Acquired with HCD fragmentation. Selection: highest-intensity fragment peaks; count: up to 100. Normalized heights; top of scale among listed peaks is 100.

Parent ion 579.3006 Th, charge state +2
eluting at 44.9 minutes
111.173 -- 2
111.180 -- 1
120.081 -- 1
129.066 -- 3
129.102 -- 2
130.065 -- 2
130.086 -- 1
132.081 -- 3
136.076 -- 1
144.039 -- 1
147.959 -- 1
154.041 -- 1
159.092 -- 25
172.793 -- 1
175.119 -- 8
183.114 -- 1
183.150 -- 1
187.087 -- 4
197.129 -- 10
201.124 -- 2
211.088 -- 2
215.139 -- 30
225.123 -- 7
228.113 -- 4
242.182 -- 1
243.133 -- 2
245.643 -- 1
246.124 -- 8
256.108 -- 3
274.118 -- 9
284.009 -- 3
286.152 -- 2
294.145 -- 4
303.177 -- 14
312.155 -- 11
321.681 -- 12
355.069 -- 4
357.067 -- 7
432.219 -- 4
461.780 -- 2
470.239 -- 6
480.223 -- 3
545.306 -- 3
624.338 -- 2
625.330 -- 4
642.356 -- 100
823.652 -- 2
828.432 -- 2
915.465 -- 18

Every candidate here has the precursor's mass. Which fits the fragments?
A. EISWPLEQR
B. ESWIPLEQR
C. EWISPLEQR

Result: A, EISWPLEQR. How many b and y ions does each candidate match? 9 for A, 6 for B and 6 for C.

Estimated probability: 0.99
Labelled peaks: 642.356 y5; 215.139 a2; 159.092 immonium W; 915.465 y7; 303.177 y2; 321.681 y5^2+; 312.155 b3-H2O; 274.118 internal SW; 246.124 internal SW-CO; 175.119 y1; 225.123 b2-H2O; 625.330 y5-NH3; 432.219 y3; 545.306 y4; 256.108 internal SW-H2O; 243.133 b2; 828.432 y6; 201.124 internal IS; 286.152 y2-NH3; 183.114 internal IS-H2O